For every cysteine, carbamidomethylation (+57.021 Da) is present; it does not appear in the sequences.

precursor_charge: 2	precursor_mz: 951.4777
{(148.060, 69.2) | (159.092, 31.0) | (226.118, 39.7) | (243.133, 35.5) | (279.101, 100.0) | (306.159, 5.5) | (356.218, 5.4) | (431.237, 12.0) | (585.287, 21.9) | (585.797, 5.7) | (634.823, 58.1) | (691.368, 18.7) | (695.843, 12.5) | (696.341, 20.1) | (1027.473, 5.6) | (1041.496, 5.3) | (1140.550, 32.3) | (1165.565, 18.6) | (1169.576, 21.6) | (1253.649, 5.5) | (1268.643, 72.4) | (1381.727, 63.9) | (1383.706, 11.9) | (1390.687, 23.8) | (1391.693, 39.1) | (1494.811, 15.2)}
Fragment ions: 148.060: y1, 279.101: y2, 1169.576: b9, 585.287: b9^2, 1268.643: b10, 634.823: b10^2, 1381.727: b11, 691.368: b11^2, 1494.811: b12, 226.118: internal PQ, 243.133: internal IE, 356.218: internal IIE, 159.092: imm W
Matches:
* KLPQMWQEQVIIEME 0.90
Modified residues: none
Molecular formula: C85H136N20O25S2
Precursor mass error: -1.0 ppm
Bond coverage: 6 of 14
Measured neutral mass: 1900.941 Da

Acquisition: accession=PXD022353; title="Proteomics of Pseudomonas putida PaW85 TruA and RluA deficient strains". Biological source: Pseudomonas putida KT2440. Proteins were cut into peptides with trypsin. Data were collected on LTQ Orbitrap XL.